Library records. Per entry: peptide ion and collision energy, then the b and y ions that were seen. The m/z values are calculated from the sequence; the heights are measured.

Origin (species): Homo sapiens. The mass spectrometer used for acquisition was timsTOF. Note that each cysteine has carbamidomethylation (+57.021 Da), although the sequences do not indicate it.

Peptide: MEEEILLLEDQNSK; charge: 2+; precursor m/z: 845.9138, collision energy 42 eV
261.090;328 = b2, 348.188;992 = y3, 390.133;776 = b3, 476.246;472 = y4, 519.176;464 = b4, 591.273;928 = y5,
632.260;896 = b5, 720.316;808 = y6, 745.344;712 = b6, 833.400;1000 = y7, 858.428;72 = b7, 946.484;976 = y8,
971.512;456 = b8, 1059.568;552 = y9, 1172.652;456 = y10, 1301.695;408 = y11

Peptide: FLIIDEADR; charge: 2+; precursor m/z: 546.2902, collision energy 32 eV
261.160;571 = b2, 290.146;286 = y2, 361.183;218 = y3, 374.244;208 = b3, 490.226;218 = y4, 605.253;477 = y5,
718.337;756 = y6, 731.397;110 = b6, 831.421;1000 = y7, 944.505;305 = y8

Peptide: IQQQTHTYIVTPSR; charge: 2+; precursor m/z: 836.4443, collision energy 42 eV
370.208;420 = b3, 460.251;471 = y4, 498.267;1000 = b4, 559.320;493 = y5, 599.315;138 = b5, 672.404;370 = y6,
736.374;427 = b6, 835.467;275 = y7, 837.421;283 = b7, 936.515;493 = y8, 1113.569;203 = b9, 1174.621;254 = y10,
1302.680;536 = y11

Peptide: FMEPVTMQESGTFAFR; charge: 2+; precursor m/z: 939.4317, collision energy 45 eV
408.159;467 = b3, 505.212;682 = b4, 705.328;385 = b6, 785.394;1000 = y7, 914.437;348 = y8, 1042.495;511 = y9,
1093.469;319 = b9, 1274.583;378 = y11

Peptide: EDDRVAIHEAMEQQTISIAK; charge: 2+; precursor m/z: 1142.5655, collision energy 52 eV
516.205;988 = b4, 531.350;860 = y5, 615.273;105 = b5, 632.398;744 = y6, 686.310;1000 = b6, 799.394;884 = b7,
888.515;512 = y8, 1065.496;372 = b9, 1348.678;267 = y12, 1396.616;105 = b12

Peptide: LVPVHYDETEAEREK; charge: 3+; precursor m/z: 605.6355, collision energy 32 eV
213.160;394 = b2, 431.717;303 = y7(2+), 561.299;143 = y4, 632.336;545 = y5, 635.283;102 = y10(2+), 692.325;188 = b12(2+),
703.813;1000 = y11(2+), 753.347;188 = y12(2+), 761.379;143 = y6, 801.873;881 = y13(2+), 862.427;213 = y7, 1106.496;225 = y9,
1269.559;217 = y10

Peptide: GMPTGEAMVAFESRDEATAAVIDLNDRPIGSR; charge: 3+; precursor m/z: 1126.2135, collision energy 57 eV
343.209;623 = y6(2+), 514.286;1000 = y9(2+), 529.309;490 = y5, 685.410;717 = y6, 800.437;802 = y7

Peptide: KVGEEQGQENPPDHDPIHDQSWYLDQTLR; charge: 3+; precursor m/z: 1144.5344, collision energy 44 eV
856.416;564 = b8, 886.442;1000 = y14(2+), 908.484;295 = y7, 935.932;897 = b17(2+), 1012.485;641 = y16(2+), 1167.051;615 = y19(2+)

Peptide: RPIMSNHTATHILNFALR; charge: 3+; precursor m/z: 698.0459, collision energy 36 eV
359.240;193 = y3, 418.713;470 = b7(2+), 469.237;608 = b8(2+), 492.293;1000 = y8(2+), 504.756;591 = b9(2+), 506.309;458 = y4,
555.280;321 = b10(2+), 578.335;431 = y10(2+), 585.318;155 = b5, 620.352;514 = y5, 623.809;403 = b11(2+), 680.351;520 = b12(2+),
697.389;508 = y12(2+), 699.361;282 = b6, 733.436;409 = y6, 736.893;381 = b13(2+), 793.915;458 = b14(2+), 836.420;475 = b7,
846.520;293 = y7, 863.446;448 = y15(2+), 902.967;370 = b16(2+), 937.467;265 = b8, 968.515;525 = y17(2+), 983.578;282 = y8,
1008.504;271 = b9, 1084.626;215 = y9, 1109.552;332 = b10, 1155.663;525 = y10, 1246.611;160 = b11

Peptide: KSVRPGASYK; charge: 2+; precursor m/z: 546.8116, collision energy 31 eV
310.176;702 = y2, 525.267;436 = y5, 622.320;745 = y6, 696.415;436 = b7, 778.421;713 = y7, 783.447;426 = b8,
877.489;436 = y8, 946.510;340 = b9, 964.521;1000 = y9

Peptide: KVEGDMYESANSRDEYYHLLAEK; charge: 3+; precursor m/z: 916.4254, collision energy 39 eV
347.193;855 = y3, 529.262;329 = b5, 1036.546;395 = y8, 1044.487;1000 = y17(2+), 1110.477;553 = b10, 1196.031;855 = y20(2+),
1260.553;724 = y21(2+), 1310.087;421 = y22(2+)

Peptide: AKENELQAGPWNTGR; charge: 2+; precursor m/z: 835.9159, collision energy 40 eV
443.225;981 = b4, 447.231;654 = y4, 572.267;567 = b5, 685.352;1000 = b6, 730.363;423 = y6, 787.385;923 = y7,
813.410;414 = b7, 858.422;654 = y8, 884.447;385 = b8, 941.469;414 = b9, 986.480;183 = y9, 1099.564;510 = y10,
1338.644;452 = b12, 1342.650;308 = y12, 1471.692;625 = y13